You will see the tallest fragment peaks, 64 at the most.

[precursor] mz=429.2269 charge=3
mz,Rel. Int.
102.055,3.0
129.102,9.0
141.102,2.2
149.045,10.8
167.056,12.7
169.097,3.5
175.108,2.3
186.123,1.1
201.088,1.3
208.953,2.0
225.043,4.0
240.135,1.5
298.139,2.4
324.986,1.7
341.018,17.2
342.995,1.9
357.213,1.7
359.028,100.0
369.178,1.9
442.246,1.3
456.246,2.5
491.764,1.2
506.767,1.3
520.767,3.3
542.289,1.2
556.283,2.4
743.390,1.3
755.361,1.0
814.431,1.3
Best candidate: KEVKEEPAEAVG, probability 0.90
Elemental formula: C55H92N14O21; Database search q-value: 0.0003; Neutral mass: 1284.659 Da; Residues whose order the peaks leave open: K1-V3, K4-E6, P7-A8, V11-G12
Peak assignments: y2 175.108, b3 357.213, b6 743.390, b8++ 456.246, b9++ 520.767, b10++ 556.283, b2-H2O 240.135, imm E 102.055

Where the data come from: In terms of species, the sample is from Siniperca chuatsi. Sample details: material: fermented fish (Chouguiyu); treatment: spontaneous fermentation; time: 8 days fermentation; extract: peptide extract (0.01 M HCl, ethanol deproteinised). Note that the peptides were measured with no protease digestion. The spectra come from Q Exactive HF, and fragmentation was by HCD.